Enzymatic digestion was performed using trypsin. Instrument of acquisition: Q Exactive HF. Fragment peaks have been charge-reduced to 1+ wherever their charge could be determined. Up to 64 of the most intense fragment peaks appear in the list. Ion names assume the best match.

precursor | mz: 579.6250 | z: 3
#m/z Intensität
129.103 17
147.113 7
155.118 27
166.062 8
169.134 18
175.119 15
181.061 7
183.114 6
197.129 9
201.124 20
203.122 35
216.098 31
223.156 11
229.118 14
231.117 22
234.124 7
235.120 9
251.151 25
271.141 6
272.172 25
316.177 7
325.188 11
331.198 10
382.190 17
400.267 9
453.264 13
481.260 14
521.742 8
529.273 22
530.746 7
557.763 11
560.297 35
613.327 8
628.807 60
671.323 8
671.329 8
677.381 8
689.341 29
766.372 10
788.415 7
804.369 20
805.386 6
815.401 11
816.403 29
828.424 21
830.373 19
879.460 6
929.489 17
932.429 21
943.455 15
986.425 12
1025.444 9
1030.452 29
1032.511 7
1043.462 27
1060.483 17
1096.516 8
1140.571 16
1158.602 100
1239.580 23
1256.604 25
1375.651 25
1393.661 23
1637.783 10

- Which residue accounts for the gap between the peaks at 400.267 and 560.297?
  For a gap of 160.030, the match is cysteine (C) with carbamidomethylation, with residue mass 160.031.

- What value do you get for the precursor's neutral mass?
  It comes to 1735.853 Da, via (m/z − 1.00728) × 3.

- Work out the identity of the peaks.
  - y1, 175.119
- y2, 272.172
- y3, 400.267
- y4, 560.297
- y5, 689.341
- y6, 804.369
- y7, 932.429
- y8, 1060.483
- y8²⁺, 530.746
- y10, 1256.604
- y10²⁺, 628.807
- y11, 1393.661
- y13, 1637.783
- b2, 231.117
- b4, 481.260
- b6, 677.381
- y5-H2O, 671.329
- y8-NH3, 1043.462
- y8-H2O²⁺, 521.742
- y10-NH3, 1239.580
- y11-H2O, 1375.651
- b7-NH3, 788.415
- a2, 203.122
- a4, 453.264
- internal PV-CO, 169.134
- internal PV, 197.129
- internal LH-CO, 223.156
- internal HP, 235.120
- internal LH, 251.151
- internal PVQ, 325.188
- internal MLH, 382.190

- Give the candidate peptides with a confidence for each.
  VMLHPVQQDEC[+57.0215]KPR, 99%

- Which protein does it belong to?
  Poly(A)+ RNA export protein (SMACR_05598, A0A8S8ZHL0), residues 338 to 351.

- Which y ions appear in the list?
  y1, y2, y3, y4, y5, y6, y7, y8, y10, y11 and y13.

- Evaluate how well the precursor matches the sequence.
  Since the calculated m/z is 579.6239, the error works out to +1.9 ppm.